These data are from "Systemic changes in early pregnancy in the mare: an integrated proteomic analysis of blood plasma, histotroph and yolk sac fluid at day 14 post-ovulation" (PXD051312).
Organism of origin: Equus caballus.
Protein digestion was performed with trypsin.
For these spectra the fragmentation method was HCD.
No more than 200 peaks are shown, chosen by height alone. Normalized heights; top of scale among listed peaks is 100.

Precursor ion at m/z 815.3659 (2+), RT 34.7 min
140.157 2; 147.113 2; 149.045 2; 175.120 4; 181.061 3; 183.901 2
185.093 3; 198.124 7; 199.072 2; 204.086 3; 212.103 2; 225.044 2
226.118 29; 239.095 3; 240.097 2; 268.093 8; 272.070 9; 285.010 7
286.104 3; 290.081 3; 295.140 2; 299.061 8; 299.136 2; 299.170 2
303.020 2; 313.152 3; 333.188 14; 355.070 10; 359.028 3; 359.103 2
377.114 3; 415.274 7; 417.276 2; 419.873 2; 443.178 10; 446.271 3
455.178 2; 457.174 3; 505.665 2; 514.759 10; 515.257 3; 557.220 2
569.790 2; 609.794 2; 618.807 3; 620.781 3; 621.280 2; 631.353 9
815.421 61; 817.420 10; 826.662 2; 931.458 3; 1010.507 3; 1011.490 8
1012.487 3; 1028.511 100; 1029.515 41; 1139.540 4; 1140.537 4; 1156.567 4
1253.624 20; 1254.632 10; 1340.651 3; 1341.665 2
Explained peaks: y1 (175.120), y3 (333.188), y4 (446.271), y6 (631.353), y8 (817.420), y9 (931.458), y10 (1028.511), y10^2 (514.759), y11 (1156.567), y12 (1253.624), y13 (1340.651), b2 (290.081), b3 (377.114), y10-H2O (1010.507), y10-NH3 (1011.490), y11-NH3 (1139.540), y12-NH3^2 (618.807), b2-H2O (272.070), b3-H2O (359.103), internal SP (185.093), internal PQ-CO (198.124), internal PN (212.103), internal PQ (226.118), internal SPQ-H2O (295.140), internal NAI (299.170), internal SPQ (313.152), y10^2 13C (515.257), y10-NH3 13C (1012.487), y10 13C (1029.515), y11-NH3 13C (1140.537), y12 13C (1254.632), y13 13C (1341.665)
ID: EC[Carbamidomethyl]SPQPNGENAISAR (prob. 99%)
Mods: carbamidomethylation on C2
Molecular formula: C64H104N22O26S
Theoretical neutral mass: 1628.7213 Da
Bonds covered: 10 of 14
Observed mass: 1628.717 Da
Order not shown by the fragments: E1-C2, G8-E9, N10-A11, S13-A14